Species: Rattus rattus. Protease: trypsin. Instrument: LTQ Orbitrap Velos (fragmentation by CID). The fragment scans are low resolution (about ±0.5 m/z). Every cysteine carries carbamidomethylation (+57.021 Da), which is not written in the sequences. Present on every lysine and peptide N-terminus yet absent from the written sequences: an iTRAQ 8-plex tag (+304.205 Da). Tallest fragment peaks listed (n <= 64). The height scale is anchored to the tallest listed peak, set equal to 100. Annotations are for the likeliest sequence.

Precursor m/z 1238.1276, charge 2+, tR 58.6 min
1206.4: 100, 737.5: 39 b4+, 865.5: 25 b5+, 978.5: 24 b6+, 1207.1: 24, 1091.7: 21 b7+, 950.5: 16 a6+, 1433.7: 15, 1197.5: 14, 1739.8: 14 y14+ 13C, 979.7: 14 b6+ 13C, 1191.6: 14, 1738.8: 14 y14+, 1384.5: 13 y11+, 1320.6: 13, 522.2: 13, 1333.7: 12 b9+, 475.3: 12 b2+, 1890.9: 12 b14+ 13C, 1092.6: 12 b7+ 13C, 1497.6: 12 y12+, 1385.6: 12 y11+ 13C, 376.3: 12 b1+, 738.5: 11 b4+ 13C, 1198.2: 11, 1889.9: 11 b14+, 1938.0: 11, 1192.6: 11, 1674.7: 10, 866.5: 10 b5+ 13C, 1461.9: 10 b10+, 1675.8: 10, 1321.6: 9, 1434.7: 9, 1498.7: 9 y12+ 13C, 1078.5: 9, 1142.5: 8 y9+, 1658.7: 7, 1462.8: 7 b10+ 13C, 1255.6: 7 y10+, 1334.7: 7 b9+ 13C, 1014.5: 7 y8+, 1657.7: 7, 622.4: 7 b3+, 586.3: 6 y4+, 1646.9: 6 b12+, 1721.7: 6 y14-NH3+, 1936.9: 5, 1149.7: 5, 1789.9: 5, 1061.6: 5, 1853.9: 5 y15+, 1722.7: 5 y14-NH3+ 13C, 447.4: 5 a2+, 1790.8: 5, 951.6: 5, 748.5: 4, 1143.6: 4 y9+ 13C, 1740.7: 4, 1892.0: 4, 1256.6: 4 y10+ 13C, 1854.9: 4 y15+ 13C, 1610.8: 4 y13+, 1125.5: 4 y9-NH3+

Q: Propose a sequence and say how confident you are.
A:
* AVFDQIIELQNAQDTM(+15.99)YR: 99%

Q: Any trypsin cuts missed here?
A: Missed sites: 0.

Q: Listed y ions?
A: y4, y8, y9, y10, y11, y12, y13, y14 and y15.